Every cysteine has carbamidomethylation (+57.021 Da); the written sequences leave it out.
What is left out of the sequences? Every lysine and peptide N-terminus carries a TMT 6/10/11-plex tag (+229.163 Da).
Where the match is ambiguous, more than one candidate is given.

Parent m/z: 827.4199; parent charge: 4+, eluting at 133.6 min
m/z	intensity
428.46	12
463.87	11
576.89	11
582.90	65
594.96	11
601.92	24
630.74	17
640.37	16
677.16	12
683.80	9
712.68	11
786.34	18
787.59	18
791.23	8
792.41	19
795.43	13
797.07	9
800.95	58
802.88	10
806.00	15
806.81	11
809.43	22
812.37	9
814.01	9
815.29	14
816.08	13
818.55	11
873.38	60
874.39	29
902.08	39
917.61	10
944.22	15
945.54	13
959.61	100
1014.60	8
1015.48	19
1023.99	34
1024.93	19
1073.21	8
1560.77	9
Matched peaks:
ion	m/z
y14 2+	873.38
y14 3+	582.90
y15 2+	902.08
y15 3+	601.92
y16 2+	959.61
y17 2+	1023.99
b5	787.59
b7	945.54
a7	917.61
b4-H2O or y16 3+	640.37
Candidate peptides:
1. IGEEQ(deam)SAEDAEDGPPELLFIHGGHTAK (75%)
2. IGEEQSAEDAEDGPPELLFIHGGHTAK picked at isotope +1 (5%)
Either deamidation, or the instrument picked a heavier isotope.
Observed mass: 3305.650 Da

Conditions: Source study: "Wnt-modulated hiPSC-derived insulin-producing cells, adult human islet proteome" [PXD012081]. Sample: Homo sapiens. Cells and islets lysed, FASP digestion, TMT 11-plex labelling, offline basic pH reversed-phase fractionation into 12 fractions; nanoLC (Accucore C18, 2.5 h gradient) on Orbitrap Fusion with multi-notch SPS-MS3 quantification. The sample: run type: fraction series; material: hiPSC-derived pancreatic endocrine cells and adult pancreatic islets (mixed in TMT pool); extract: basic pH reversed-phase peptide fraction. Protease for the digest: trypsin. Precursors were fragmented using CID; instrument: Orbitrap Fusion. Fragments were measured at unit resolution, so match them within 0.5 m/z.